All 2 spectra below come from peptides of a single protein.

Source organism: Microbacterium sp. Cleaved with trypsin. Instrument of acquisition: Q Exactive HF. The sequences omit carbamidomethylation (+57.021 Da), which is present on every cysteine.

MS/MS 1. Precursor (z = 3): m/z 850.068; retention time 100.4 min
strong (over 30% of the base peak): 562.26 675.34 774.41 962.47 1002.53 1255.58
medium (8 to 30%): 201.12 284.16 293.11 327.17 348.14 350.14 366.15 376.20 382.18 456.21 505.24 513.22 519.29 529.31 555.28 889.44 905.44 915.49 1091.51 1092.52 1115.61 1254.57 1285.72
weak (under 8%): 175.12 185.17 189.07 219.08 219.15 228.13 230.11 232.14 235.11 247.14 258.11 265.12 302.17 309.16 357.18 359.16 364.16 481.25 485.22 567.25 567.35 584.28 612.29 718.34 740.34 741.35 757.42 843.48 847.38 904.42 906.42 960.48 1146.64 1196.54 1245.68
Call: MSFFVQPTQEVYEGMVIGENSR - near certain, 99%
Fragment ions:
| m/z | ion |
|---|---|
| 175.12 | y1 |
| 376.20 | y3 |
| 505.24 | y4 |
| 562.26 | y5 |
| 675.34 | y6 |
| 774.41 | y7 |
| 962.47 | y9 |
| 1091.51 | y10 |
| 1254.57 | y11 |
| 219.08 | b2 |
| 366.15 | b3 |
| 513.22 | b4 |
| 612.29 | b5 |
| 740.34 | b6 |
| 348.14 | b3-H2O |
| 485.22 | a4 |
| 189.07 | int(GM) |
| 228.13 | int(VQ) |
| 230.11 | int(TQ) |
| 235.11 | int(SF) |
| 247.14 | int(FV) |
| 258.11 | int(QE) |
| 265.12 | int(YE-CO) |
| 293.11 | int(YE) |
| 309.16 | int(QPT-H2O) |
| 327.17 | int(QPT) |
| 350.14 | int(YEG) |
| 357.18 | int(QEV) |
| 364.16 | int(SFF-H2O) |
| 382.18 | int(SFF) |
| 456.21 | int(PTQE) |
| 481.25 | int(SFFV) |
| 555.28 | int(PTQEV) |
| 718.34 | int(PTQEVY) |
| 1092.52 | y10 M+1 |

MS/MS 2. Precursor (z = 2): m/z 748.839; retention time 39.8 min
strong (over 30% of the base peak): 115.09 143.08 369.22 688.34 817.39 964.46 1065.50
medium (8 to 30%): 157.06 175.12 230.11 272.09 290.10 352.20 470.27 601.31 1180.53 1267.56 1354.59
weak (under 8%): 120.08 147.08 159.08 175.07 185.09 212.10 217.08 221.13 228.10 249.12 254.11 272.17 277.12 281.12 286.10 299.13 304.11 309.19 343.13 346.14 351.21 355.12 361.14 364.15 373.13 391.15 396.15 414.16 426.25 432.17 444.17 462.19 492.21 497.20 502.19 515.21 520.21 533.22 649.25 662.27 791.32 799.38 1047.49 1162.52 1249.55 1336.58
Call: AASSDTFESMTPPR - near certain, 99%
Fragment ions:
| m/z | ion |
|---|---|
| 175.12 | y1 |
| 272.17 | y2 |
| 369.22 | y3 |
| 470.27 | y4 |
| 601.31 | y5 |
| 688.34 | y6 |
| 817.39 | y7 |
| 964.46 | y8 |
| 1065.50 | y9 |
| 1180.53 | y10 |
| 1267.56 | y11 |
| 1354.59 | y12 |
| 143.08 | b2 |
| 230.11 | b3 |
| 432.17 | b5 |
| 533.22 | b6 |
| 351.21 | y3-H2O |
| 352.20 | y3-NH3 |
| 799.38 | y7-H2O |
| 1047.49 | y9-H2O |
| 1162.52 | y10-H2O |
| 1249.55 | y11-H2O |
| 1336.58 | y12-H2O |
| 212.10 | b3-H2O |
| 299.13 | b4-H2O |
| 414.16 | b5-H2O |
| 515.21 | b6-H2O |
| 662.27 | b7-H2O |
| 791.32 | b8-H2O |
| 115.09 | a2 |
| 147.08 | int(SS-CO) |
| 157.06 | int(SS-H2O) |
| 159.08 | int(AS) |
| 175.07 | int(SS) |
| 217.08 | int(DT) |
| 221.13 | int(TF-CO) |
| 249.12 | int(TF) |
| 272.09 | int(SSD-H2O) |
| 277.12 | int(FE) |
| 286.10 | int(SDT-H2O) |
| 290.10 | int(SSD) |
| 304.11 | int(SDT) |
| 346.14 | int(DTF-H2O) |
| 361.14 | int(ASSD) |
| 364.15 | int(DTF) |
| 391.15 | int(SSDT) |
| 120.08 | immonium F |

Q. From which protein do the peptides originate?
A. Translational GTPase TypA (typA, A0ACD4B2Q7, Microbacterium maritypicum).

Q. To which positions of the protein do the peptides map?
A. MSFFVQPTQEVYEGMVIGENSR (534-555), AASSDTFESMTPPR (574-587).

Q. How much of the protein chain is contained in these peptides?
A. 6% of the sequence (36 out of 637 residues).